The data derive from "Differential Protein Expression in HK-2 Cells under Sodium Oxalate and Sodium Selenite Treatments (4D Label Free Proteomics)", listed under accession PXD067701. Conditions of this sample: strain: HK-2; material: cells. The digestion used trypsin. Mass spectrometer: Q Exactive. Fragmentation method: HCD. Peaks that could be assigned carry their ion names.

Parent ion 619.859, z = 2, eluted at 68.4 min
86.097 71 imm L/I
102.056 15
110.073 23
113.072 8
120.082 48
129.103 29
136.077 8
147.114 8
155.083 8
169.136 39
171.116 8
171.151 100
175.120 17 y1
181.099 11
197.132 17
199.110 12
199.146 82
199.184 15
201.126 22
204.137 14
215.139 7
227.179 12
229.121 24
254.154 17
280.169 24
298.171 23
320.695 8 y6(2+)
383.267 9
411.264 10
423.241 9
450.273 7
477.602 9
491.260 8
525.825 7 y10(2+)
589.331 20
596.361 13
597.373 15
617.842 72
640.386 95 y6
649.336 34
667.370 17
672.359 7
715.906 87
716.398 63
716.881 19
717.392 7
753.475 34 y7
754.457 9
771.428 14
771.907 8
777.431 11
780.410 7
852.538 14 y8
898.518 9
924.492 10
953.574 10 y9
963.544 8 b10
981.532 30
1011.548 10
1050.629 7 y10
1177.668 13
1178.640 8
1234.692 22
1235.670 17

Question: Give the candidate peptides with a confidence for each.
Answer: GMPTVIPPGLTR (confidence 99%)